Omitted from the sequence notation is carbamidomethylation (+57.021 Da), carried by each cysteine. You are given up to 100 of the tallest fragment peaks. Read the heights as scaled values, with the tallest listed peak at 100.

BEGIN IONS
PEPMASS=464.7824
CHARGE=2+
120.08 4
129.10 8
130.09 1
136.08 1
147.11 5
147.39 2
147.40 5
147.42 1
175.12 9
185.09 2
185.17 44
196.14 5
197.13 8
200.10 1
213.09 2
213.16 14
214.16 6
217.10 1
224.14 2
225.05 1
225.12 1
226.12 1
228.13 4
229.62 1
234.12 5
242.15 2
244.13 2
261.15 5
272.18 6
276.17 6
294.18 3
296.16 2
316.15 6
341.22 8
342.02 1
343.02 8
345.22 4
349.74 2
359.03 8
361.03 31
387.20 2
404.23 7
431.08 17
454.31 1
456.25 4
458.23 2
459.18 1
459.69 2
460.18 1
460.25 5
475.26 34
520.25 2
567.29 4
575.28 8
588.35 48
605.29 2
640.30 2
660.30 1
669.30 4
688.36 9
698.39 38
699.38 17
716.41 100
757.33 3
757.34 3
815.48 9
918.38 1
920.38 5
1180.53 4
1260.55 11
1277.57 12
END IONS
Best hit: LVQLAQTR
How sure: high, 99%
Formula: C40H73N13O12 | Error: +0.1 ppm | Protein's organism: Trichoplusia ni | Order not fixed by the main ion series: none
Peaks accounted for: y(1) at 175.12, y(2) at 276.17, y(3) at 404.23, y(4) at 475.26, y(5) at 588.35, y(6) at 716.41, y(7) at 815.48, b(2) at 213.16, b(3) at 341.22, b(4) at 454.31, y(3)-NH3 at 387.20, y(4)-NH3 at 458.23, y(4)-NH3^2 at 229.62, y(6)-H2O at 698.39, y(6)-NH3 at 699.38, a(2) at 185.17, internal-AQ at 200.10, internal-QL-CO at 214.16, internal-VQ at 228.13, internal-QL at 242.15

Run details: Organisms in this study: Spodoptera frugiperda and Trichoplusia ni. Sample details: strain: High Five; material: cells; extract: tryptic peptides, high pH reversed-phase prefractionated; method: MaxQuant Andromeda peak list, HCD FTMS. Digestion was done with trypsin. The software merged each recognised isotope cluster into one peak at charge 1.